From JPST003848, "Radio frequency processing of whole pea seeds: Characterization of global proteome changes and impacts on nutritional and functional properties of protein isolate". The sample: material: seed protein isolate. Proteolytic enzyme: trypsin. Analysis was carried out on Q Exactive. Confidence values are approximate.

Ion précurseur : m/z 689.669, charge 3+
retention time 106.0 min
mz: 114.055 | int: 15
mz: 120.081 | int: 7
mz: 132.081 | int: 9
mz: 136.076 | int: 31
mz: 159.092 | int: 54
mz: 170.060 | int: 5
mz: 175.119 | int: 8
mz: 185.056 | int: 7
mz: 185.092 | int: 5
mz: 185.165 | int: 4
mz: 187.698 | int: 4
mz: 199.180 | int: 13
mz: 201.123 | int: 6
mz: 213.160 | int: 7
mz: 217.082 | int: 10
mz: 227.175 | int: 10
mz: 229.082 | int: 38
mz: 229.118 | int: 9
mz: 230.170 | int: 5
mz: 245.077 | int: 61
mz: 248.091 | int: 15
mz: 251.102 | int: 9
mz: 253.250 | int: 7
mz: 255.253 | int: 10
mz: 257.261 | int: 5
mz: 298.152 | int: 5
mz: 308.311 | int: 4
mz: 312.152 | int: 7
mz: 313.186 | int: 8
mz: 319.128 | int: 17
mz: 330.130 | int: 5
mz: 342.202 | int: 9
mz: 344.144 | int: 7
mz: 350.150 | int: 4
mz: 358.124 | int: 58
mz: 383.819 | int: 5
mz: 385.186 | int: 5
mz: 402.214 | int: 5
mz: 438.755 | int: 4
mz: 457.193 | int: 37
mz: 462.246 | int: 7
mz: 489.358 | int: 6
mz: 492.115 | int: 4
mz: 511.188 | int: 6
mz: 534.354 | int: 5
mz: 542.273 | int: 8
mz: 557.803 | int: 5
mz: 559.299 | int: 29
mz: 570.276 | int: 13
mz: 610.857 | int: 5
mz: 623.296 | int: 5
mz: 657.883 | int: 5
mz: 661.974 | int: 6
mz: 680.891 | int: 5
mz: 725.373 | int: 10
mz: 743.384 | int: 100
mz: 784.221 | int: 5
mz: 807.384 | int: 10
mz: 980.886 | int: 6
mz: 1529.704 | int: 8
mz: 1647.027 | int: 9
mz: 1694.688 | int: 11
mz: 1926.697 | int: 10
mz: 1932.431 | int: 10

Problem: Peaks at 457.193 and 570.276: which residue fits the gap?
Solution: Here the gap is 113.083, a match for leucine or isoleucine (L/I) with its residue mass of 113.084.

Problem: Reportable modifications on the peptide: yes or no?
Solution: Reportable modification: yes; acetylation on the N-terminus and oxidation on M16.

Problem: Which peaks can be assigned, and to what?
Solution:
* 114.055 = b1
* 120.081 = imm F
* 136.076 = imm Y
* 159.092 = imm W
* 175.119 = y1
* 229.082 = b2
* 312.152 = y5^2
* 330.130 = a3
* 342.202 = internal EVI
* 344.144 = internal DEV
* 358.124 = b3
* 457.193 = b4
* 462.246 = y4-CH4SO
* 559.299 = y5-CH4SO
* 570.276 = b5
* 623.296 = y5
* 743.384 = y7-CH4SO
* 807.384 = y7

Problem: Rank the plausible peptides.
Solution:
1) [+42.0106]-ADEVILLDYWPSPFGM[+15.9949]R [secure]

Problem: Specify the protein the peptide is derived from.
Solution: Glutathione S-transferase (KIW84_010133, A0A9D4YMK6, Pisum sativum), residues 2 to 18.

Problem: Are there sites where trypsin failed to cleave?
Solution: It has none.

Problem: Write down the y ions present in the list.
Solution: y1, y5 and y7.

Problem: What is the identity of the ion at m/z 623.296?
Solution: The ion y5 gives the peak at m/z 623.296; it corresponds to the last 5 residues (PFGMR), charge 1+.